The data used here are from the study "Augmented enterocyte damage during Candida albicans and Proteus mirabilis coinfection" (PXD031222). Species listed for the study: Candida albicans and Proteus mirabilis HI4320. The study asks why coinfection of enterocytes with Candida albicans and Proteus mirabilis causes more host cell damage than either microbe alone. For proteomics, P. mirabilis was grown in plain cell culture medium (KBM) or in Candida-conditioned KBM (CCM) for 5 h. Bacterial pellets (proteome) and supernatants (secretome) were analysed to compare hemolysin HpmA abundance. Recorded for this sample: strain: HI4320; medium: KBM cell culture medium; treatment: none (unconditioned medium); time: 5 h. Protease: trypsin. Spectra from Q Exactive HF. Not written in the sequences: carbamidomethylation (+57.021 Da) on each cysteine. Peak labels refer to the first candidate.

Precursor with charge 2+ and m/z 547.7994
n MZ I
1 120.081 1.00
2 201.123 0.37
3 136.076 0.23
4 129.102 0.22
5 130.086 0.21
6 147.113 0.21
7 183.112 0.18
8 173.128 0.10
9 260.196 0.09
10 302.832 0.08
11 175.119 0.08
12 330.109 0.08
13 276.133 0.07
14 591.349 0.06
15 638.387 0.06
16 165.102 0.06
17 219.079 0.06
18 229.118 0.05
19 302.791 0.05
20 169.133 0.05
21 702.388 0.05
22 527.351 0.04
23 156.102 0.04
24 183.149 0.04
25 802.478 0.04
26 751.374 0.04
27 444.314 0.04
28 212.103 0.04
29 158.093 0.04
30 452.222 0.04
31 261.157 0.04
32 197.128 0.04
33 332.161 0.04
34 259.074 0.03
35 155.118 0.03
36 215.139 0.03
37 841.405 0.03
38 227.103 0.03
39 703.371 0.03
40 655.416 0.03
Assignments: {"120.081": "imm. F", "129.102": "y1-18", "130.086": "y1-17", "147.113": "y1", "201.123": "a2", "219.079": "internal M[Oxidation]A", "229.118": "b2", "260.196": "y2", "276.133": "internal FQ", "332.161": "internal M[Oxidation]AL", "444.314": "y4", "527.351": "y5-64", "591.349": "y5", "655.416": "y6-64", "702.388": "y6-17", "802.478": "y7-64"}
Leading candidate: EVFQM[Oxidation]ALLK
Match confidence: confident
Formula: C50H83N11O14S | Monoisotopic mass: 1093.5842 Da | Mass error: +0.1 ppm | Share of listed intensity explained: 63% | Backbone bonds with an ion: 5 of 8 | Observed mass: 1093.584 Da | Residues the ladder does not order: E1-V2, F3-Q4, A6-L7